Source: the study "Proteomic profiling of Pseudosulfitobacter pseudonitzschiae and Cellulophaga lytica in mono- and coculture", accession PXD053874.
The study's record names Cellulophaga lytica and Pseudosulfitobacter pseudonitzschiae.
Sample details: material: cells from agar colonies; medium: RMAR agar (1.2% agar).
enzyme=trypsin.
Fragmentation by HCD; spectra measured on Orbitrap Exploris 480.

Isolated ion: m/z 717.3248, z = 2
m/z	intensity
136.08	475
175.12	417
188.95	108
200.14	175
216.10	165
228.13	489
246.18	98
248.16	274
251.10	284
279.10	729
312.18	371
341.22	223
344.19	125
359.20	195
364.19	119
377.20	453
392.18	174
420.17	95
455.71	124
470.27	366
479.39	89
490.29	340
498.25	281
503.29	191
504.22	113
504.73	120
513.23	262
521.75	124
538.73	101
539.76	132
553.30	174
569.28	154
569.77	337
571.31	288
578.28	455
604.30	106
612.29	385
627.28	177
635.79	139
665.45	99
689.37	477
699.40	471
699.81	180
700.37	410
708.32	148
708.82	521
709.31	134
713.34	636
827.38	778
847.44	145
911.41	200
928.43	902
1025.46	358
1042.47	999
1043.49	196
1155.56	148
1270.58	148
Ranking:
- YDLNTNTNGEHR	0.99
PTMs: none
Molecular formula: C58H88N20O23
Calculated monoisotopic mass: 1432.6331 Da
Error: +1.3 ppm
Intensity explained: 64%
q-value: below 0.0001
Taxon: Cellulophaga lytica
Measured neutral mass: 1432.635 Da
Labelled peaks: {"175.12": "y1+", "312.18": "y2+", "498.25": "y4+", "612.29": "y5+", "713.34": "y6+", "827.38": "y7+", "928.43": "y8+", "1042.47": "y9+", "1155.56": "y10+", "578.28": "y10++", "1270.58": "y11+", "635.79": "y11++", "279.10": "b2+", "392.18": "b3+", "911.41": "y8-NH3+", "455.71": "y8-H2O++", "1025.46": "y9-NH3+", "513.23": "y9-NH3++", "569.28": "y10-H2O++", "569.77": "y10-NH3++", "627.28": "y11-NH3++", "251.10": "a2+", "364.19": "a3+", "708.32": "precursor-H2O++", "708.82": "precursor-NH3++", "200.14": "LN-CO internal", "216.10": "NT internal", "228.13": "LN internal", "136.08": "imm Y"}